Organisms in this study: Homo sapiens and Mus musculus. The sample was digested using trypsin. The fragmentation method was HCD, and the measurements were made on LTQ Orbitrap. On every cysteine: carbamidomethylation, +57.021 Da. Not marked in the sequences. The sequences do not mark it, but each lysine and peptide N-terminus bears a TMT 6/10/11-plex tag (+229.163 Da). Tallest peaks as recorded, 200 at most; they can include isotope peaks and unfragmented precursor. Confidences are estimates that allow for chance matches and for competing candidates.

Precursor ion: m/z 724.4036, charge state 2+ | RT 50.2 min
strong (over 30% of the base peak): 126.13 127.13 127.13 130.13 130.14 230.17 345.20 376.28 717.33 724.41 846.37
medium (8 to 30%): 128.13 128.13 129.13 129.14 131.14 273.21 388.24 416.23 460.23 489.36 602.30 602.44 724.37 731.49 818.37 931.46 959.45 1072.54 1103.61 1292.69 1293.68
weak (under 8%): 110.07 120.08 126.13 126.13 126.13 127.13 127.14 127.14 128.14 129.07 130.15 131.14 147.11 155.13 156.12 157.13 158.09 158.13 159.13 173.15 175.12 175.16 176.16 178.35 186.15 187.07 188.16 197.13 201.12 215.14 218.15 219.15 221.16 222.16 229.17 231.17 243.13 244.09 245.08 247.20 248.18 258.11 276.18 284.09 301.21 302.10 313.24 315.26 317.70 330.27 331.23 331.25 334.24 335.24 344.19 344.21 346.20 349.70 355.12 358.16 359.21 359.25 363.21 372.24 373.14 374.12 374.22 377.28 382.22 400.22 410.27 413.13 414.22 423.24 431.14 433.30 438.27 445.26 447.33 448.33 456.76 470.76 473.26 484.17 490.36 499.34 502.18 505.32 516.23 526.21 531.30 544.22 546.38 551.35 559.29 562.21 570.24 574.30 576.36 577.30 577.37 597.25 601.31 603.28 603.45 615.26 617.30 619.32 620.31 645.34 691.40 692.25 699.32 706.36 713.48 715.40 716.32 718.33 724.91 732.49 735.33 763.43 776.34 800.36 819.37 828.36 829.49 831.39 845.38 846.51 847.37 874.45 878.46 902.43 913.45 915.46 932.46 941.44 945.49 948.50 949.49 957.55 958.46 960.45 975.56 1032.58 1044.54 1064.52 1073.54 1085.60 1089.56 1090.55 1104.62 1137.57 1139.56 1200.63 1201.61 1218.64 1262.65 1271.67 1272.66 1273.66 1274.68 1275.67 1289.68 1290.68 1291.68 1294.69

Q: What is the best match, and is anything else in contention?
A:
* DAGEDELLK: confident

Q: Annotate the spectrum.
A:
- 126.13: reporter ion
- 126.13: reporter ion
- 126.13: reporter ion
- 126.13: reporter ion
- 127.13: reporter ion
- 127.13: reporter ion
- 127.13: reporter ion
- 127.14: reporter ion
- 127.14: reporter ion
- 128.13: reporter ion
- 128.13: reporter ion
- 128.14: reporter ion
- 129.07: internal AG
- 129.13: reporter ion
- 129.14: reporter ion
- 130.13: reporter ion
- 130.14: reporter ion
- 130.15: reporter ion
- 131.14: reporter ion
- 131.14: reporter ion
- 187.07: internal GE
- 215.14: internal EL-CO
- 230.17: tag ion
- 231.17: tag ion M+1
- 243.13: internal EL
- 245.08: internal ED
- 258.11: internal AGE
- 284.09: internal GED-H2O
- 302.10: internal GED
- 345.20: b_1+
- 346.20: b_1+ M+1
- 358.16: internal DEL
- 359.25: y_1-NH3+
- 373.14: internal AGED
- 374.12: internal EDE
- 376.28: y_1+
- 377.28: y_1+ M+1
- 388.24: a_2+
- 416.23: b_2+
- 431.14: internal GEDE
- 445.26: a_3+
- 473.26: b_3+
- 489.36: y_2+
- 490.36: y_2+ M+1
- 574.30: a_4+
- 602.30: b_4+
- 602.44: y_3+
- 603.45: y_3+ M+1
- 699.32: b_5-H2O+
- 713.48: y_4-H2O+
- 715.40: prec-H2O++
- 717.33: b_5+
- 718.33: b_5+ M+1
- 724.41: prec++
- 724.91: prec++ M+1
- 731.49: y_4+
- 732.49: y_4+ M+1
- 818.37: a_6+
- 819.37: a_6+ M+1
- 828.36: b_6-H2O+
- 829.49: y_5-NH3+
- 846.37: b_6+
- 846.51: y_5+
- 847.37: b_6+ M+1
- 931.46: a_7+
- 932.46: a_7+ M+1
- 941.44: b_7-H2O+
- 957.55: y_6-H2O+
- 959.45: b_7+
- 960.45: b_7+ M+1
- 975.56: y_6+
- 1032.58: y_7+
- 1044.54: a_8+
- 1072.54: b_8+
- 1073.54: b_8+ M+1
- 1085.60: y_8-H2O+
- 1103.61: y_8+
- 1104.62: y_8+ M+1

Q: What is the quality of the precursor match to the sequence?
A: The calculated m/z is 724.4059, so the error is -3.1 ppm.

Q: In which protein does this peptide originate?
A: Ras GTPase-activating-like protein IQGAP1 (IQGAP1, P46940, Homo sapiens), residues 1177 to 1185; number of other genes with the same peptide: 1.